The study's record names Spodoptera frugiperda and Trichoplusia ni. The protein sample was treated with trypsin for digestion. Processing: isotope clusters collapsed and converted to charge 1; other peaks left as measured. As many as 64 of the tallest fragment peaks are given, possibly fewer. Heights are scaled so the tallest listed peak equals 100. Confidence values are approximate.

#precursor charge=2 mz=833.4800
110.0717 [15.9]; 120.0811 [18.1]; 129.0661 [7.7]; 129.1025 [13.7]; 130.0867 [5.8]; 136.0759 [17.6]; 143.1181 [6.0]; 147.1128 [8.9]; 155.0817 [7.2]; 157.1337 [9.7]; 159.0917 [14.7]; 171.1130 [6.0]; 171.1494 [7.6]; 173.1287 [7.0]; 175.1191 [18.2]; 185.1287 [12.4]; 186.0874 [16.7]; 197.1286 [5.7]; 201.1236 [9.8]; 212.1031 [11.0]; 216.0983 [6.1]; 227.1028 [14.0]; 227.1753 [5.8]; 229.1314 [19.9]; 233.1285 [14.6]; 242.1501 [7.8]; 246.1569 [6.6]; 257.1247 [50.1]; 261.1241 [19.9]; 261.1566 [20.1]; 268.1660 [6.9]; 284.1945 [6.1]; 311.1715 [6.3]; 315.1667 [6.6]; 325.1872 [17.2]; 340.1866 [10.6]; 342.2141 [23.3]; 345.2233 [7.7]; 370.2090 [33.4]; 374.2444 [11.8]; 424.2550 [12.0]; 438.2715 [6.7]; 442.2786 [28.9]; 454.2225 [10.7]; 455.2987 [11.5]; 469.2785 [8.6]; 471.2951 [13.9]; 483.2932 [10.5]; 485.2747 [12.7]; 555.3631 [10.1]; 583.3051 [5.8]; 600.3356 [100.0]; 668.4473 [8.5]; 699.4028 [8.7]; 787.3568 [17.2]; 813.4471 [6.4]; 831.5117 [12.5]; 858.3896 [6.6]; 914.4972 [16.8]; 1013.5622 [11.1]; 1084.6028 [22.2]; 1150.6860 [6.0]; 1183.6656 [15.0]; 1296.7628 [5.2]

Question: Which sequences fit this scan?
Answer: GAGAILVAVTNVPEINK (99%)

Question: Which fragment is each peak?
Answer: 129.0661: b2; 129.1025: y1-H2O; 130.0867: y1-NH3; 143.1181: int(VA-CO); 147.1128: y1; 157.1337: int(AI-CO); 171.1130: int(VA); 173.1287: int(VT-CO); 185.1287: int(AI); 186.0874: b3; 197.1286: int(VP); 201.1236: int(VT); 216.0983: int(TN); 227.1028: int(PE); 227.1753: int(IL); 229.1314: a4; 242.1501: int(GAI); 257.1247: b4; 261.1566: y2; 284.1945: int(LVA); 311.1715: int(NVP); 315.1667: int(VTN); 340.1866: int(PEI); 342.2141: a5; 370.2090: b5; 374.2444: y3; 455.2987: a6; 483.2932: b6; 485.2747: y4-H2O; 583.3051: y5-NH3; 600.3356: y5; 699.4028: y6; 813.4471: y7; 914.4972: y8; 1013.5622: y9; 1084.6028: y10; 1183.6656: y11; 1296.7628: y12

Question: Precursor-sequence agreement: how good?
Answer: theoretical_mz=833.4803; error=-0.4 ppm.

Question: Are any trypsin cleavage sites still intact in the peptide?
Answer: Zero missed sites.

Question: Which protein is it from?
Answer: Fatty-acid amide hydrolase 2-A-like isoform X1 (LOC118271758, A0A9R0DMT4, Spodoptera frugiperda), residues 185 to 201; number of other genes with the same peptide: 1.

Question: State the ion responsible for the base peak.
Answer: m/z 600.3356 is y5: the last 5 residues (PEINK), charge 1+.